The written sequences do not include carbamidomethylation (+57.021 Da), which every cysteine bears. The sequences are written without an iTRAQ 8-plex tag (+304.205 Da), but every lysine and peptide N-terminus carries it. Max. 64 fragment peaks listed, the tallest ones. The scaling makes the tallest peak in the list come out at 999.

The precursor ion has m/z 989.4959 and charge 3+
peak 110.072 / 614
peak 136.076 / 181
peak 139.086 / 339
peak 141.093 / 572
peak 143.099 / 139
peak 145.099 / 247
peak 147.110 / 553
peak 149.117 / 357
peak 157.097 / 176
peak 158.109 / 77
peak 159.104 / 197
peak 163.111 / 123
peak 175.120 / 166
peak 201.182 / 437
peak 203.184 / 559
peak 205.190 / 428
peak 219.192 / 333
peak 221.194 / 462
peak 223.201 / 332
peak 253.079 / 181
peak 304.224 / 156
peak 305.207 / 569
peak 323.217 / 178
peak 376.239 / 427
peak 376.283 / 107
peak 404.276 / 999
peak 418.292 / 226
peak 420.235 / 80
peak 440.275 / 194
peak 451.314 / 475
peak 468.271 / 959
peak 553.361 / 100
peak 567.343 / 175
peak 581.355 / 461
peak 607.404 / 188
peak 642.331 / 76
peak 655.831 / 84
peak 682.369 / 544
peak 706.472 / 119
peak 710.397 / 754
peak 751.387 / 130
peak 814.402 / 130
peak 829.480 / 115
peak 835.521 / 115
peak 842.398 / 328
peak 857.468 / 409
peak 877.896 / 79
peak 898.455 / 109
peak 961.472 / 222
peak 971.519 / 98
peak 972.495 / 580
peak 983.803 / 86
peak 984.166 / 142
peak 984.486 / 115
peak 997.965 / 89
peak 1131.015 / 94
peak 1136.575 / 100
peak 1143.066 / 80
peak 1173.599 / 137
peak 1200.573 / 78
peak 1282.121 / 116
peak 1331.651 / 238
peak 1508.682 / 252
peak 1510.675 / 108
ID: VYDCFNSVEGQQLQHEVGVK with a sodium ion in place of a proton (+21.982 Da) (unlocalised) - low
Fragment assignments:
451.314 y1+
607.404 y3+
706.472 y4+
835.521 y5+
1143.066 y17++
1200.573 y18++
1282.121 y19++
404.276 b1+
567.343 b2+
682.369 b3+
842.398 b4+
1131.015 b16++
376.283 a1+
814.402 a4+
110.072 Imm-H
136.076 Imm-Y

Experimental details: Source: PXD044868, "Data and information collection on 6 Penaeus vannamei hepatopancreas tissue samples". The sample was prepared from Penaeus vannamei. Experimental condition: material: hepatopancreas; treatment: white spot syndrome virus infection; time: 12 h post infection. The proteins had been digested by trypsin. Tandem mass spectra were obtained on Q Exactive HF.